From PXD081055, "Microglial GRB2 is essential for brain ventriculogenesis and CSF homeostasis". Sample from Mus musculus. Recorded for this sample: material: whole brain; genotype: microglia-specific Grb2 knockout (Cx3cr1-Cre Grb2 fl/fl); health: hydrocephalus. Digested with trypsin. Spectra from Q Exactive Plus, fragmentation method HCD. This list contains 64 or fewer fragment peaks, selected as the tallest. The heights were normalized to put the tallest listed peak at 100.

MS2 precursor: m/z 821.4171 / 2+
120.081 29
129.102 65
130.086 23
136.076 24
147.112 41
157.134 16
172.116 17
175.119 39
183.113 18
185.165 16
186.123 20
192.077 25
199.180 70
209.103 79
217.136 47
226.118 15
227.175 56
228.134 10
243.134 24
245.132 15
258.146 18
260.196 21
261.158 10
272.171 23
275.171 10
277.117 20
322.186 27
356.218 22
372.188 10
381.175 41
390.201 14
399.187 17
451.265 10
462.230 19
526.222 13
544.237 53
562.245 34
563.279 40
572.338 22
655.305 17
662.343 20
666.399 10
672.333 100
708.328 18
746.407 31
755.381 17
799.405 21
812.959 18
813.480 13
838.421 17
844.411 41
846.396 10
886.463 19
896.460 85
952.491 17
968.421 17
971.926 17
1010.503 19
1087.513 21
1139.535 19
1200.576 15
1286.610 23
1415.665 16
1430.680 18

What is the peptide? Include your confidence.
ILEFENPHVTSNNK
Conf.: 99%

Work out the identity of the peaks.
896.460 y8, 199.180 a2, 129.102 y1-H2O, 227.175 b2, 147.112 y1, 563.279 y5, 120.081 Imm-F, 130.086 y1-NH3, 1286.610 y11, 356.218 b3, 799.405 y7, 662.343 y6, 462.230 y4, 1010.503 y9, 1139.535 y10, 708.328 y12(2+), 1415.665 y12, 390.201 LEF internal, 261.158 y2

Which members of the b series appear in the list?
b2 and b3.